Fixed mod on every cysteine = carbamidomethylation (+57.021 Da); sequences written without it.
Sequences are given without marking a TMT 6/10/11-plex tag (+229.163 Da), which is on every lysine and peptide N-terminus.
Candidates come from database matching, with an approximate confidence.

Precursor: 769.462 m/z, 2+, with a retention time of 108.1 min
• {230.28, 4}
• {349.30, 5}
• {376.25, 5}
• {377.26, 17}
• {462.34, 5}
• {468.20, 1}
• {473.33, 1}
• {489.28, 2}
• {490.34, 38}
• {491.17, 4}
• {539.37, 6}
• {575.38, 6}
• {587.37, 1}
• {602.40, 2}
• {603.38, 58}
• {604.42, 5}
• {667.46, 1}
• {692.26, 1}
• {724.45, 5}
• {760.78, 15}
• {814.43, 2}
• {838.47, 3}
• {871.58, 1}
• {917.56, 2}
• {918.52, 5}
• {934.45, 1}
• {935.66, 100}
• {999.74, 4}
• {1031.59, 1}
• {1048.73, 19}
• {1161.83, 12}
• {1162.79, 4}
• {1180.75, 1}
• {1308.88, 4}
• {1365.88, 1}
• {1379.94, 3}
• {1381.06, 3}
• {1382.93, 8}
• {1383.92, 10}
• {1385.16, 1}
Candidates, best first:
* FLLPNGQYK, 99%
Modifications: only the fixed ones | Calculated monoisotopic mass: 1536.9070 Da | Species: Paratrimastix pyriformis
Peak identities: y(1) at 376.25; y(2) at 539.37; y(3) at 667.46; y(4) at 724.45; y(5) at 838.47; y(6) at 935.66; y(7) at 1048.73; y(8) at 1161.83; b(1) at 377.26; b(2) at 490.34; b(3) at 603.38; b(5) at 814.43; b(6) at 871.58; b(7) at 999.74; y(6)-H2O at 917.56; y(6)-NH3 at 918.52; y(7)-NH3 at 1031.59; a(1) at 349.30; a(2) at 462.34; a(3) at 575.38; precursor-H2O++ at 760.78; b(2) isotope at 491.17; b(3) isotope at 604.42

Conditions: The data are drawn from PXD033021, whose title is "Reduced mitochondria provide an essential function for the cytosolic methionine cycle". Sample source (organism): Paratrimastix pyriformis. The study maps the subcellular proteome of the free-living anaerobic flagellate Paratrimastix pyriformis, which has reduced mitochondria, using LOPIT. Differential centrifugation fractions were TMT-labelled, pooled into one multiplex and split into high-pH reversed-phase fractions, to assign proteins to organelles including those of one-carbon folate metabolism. Conditions of this sample: material: cells; tmt channels: differential centrifugation subcellular fractions (LOPIT). Peptides were generated by digestion with trypsin. Mass spectrometer Orbitrap Fusion, fragmentation CID. The fragment scans are low resolution (about ±0.5 m/z).